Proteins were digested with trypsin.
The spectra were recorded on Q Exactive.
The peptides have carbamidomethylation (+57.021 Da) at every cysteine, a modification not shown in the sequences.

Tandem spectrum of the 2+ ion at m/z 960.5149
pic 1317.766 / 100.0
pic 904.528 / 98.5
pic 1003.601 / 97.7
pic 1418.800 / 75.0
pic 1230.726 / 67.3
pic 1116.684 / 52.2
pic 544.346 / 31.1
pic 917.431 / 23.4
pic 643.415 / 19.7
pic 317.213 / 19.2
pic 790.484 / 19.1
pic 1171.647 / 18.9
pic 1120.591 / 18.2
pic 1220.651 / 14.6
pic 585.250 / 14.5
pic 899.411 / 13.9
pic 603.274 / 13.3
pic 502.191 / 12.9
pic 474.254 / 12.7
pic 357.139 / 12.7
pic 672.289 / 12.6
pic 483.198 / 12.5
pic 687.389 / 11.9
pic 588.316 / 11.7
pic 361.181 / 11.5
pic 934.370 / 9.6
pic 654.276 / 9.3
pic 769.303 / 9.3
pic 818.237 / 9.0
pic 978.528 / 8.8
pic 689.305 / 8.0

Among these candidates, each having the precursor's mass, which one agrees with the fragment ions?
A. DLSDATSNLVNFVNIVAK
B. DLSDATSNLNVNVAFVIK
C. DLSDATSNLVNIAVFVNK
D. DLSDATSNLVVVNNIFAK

Choice A (DLSDATSNLVNFVNIVAK). How many b and y ions does each candidate match? 12 for A, 8 for B, 9 for C and 8 for D.

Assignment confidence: very high
Matched peaks:
y3: 317.213
y5: 544.346
b6-H2O: 585.250
b6: 603.274
y6: 643.415
b7-H2O: 672.289
y7: 790.484
b9-H2O: 899.411
y8: 904.528
b9: 917.431
y9: 1003.601
y10: 1116.684
y11: 1230.726
y12: 1317.766
y13: 1418.800